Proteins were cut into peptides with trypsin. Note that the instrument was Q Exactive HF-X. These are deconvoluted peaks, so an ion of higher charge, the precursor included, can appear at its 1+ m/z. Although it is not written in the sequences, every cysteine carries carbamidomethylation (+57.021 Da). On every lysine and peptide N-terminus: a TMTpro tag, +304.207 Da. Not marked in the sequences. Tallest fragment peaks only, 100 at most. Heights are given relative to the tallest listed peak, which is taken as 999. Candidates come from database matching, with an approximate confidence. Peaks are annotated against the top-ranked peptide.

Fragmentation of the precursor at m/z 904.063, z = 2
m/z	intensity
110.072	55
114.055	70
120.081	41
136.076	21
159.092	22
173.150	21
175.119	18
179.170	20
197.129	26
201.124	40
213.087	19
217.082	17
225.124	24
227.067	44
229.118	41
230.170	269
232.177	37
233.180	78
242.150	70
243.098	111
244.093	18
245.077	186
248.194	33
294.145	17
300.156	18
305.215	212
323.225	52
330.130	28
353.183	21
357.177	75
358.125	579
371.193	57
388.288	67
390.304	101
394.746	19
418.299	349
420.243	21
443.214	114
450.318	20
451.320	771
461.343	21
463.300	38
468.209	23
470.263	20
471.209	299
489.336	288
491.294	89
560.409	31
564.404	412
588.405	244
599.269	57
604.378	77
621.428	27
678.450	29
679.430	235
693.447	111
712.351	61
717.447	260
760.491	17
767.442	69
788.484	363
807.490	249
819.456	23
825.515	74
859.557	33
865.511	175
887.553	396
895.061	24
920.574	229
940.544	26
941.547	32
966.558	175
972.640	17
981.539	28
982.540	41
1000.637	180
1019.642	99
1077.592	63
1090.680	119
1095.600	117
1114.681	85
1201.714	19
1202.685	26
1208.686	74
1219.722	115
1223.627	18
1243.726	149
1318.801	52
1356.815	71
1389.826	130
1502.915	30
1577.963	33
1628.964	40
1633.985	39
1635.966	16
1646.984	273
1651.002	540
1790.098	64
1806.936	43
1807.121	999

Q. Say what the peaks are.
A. {"VE-CO internal": 201.124, "VE internal": 229.118, "NE internal": 244.093, "AVE internal": 300.156, "whole tag": 305.215, "INE internal": 357.177, "AVEA internal": 371.193, "a_1": 390.304, "b_1": 418.299, "y_1": 451.320, "a_2": 461.343, "INEL internal": 470.263, "b_2": 489.336, "a_3": 560.409, "y_2": 564.404, "b_3": 588.405, "y_3": 693.447, "b_4": 717.447, "a_5": 760.491, "b_5": 788.484, "y_4": 807.490, "a_6": 859.557, "b_6": 887.553, "precursor-H2O^2": 895.061, "y_5": 920.574, "a_7": 972.640, "b_7": 1000.637, "y_6": 1019.642, "y_7": 1090.680, "b_8": 1114.681, "y_8-H2O": 1201.714, "y_8-NH3": 1202.685, "y_8": 1219.722, "b_9": 1243.726, "y_9": 1318.801, "b_10": 1356.815, "y_10": 1389.826, "precursor": 1807.121}

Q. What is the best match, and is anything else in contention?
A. LAVEAVINELK
Chance of being right: 99%

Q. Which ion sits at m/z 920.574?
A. m/z 920.574, ion y_5, the last 5 residues (INELK), charge 1+.

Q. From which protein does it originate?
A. 60 kDa heat shock protein, mitochondrial (HSPD1, A0A9F2RBB2), residues 146 to 156.

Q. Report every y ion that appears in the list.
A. y1, y2, y3, y4, y5, y6, y7, y8, y9 and y10.

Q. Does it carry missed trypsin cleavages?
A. Count: 0.